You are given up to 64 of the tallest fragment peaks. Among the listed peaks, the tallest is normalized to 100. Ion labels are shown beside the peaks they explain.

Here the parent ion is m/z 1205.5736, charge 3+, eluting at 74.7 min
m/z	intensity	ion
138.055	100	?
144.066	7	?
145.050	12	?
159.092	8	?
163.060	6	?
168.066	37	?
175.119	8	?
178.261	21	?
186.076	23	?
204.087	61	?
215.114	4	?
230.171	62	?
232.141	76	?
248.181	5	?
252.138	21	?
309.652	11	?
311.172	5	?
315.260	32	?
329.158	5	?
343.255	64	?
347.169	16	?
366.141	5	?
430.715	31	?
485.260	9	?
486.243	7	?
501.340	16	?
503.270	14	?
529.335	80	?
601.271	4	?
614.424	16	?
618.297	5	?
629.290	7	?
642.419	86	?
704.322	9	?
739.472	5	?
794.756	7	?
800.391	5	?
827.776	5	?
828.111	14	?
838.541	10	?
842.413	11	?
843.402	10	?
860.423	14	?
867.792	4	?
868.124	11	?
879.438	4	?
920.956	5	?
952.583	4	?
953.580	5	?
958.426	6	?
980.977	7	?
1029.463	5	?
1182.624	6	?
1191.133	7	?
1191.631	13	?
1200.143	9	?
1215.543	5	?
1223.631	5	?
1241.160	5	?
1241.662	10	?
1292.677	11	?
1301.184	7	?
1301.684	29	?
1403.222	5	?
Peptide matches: unassigned
Measured neutral mass: 3613.699 Da

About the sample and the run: The sample analysed here came from Cricetulus griseus. RIPA lysis, DTT/iodoacetamide, SP3 cleanup, on-bead trypsin digestion, TMT10plex labelling, pooling, basic reversed-phase fractionation into 24 fractions; nanoLC C18 90 min gradient, Orbitrap Fusion Lumos, data-dependent top-15 HCD MS2. Sample details: tmt channels: CHO-K1-IgG cells, CHL-YN-IgG cells, lung tissue (triplicates); fraction: 24. Proteins were digested with trypsin. Spectra from Orbitrap Fusion Lumos, fragmentation method HCD.